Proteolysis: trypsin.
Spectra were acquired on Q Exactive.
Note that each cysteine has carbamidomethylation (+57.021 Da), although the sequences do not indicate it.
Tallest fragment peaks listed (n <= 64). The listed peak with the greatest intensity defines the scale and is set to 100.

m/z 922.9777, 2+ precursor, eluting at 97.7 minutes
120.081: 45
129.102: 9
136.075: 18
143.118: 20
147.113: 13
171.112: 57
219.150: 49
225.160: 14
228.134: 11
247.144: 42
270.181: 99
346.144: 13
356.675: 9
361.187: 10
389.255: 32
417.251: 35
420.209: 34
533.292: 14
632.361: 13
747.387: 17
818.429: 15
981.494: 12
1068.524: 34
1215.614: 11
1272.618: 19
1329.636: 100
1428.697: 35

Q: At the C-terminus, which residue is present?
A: Residue: lysine (K).

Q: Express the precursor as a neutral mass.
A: 1843.941 Da, found by subtracting 1.00728 from the m/z and multiplying the difference by 2.

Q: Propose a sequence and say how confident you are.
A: GIVFVGGFSYADVLDSAK
Estimated confidence: confident, 99%

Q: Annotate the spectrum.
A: 1329.636 = y13, 270.181 = b3, 171.112 = b2, 219.150 = int. VF-CO, 120.081 = F immonium, 247.144 = int. VF, 417.251 = b4, 1428.697 = y14, 420.209 = y4, 1068.524 = y10, 389.255 = a4, 143.118 = a2, 1272.618 = y12, 136.075 = Y immonium, 747.387 = y7, 818.429 = y8, 533.292 = y5, 147.113 = y1, 632.361 = y6, 981.494 = y9, 361.187 = int. FVGG, 129.102 = y1-H2O

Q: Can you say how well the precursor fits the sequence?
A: theoretical_mz=922.9751; error=+2.8 ppm.

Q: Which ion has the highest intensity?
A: That peak, m/z 1329.636, is y13: the last 13 residues (GGFSYADVLDSAK), charge 1+.

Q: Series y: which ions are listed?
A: y1, y4, y5, y6, y7, y8, y9, y10, y12, y13 and y14.

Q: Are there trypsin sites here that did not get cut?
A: None were missed.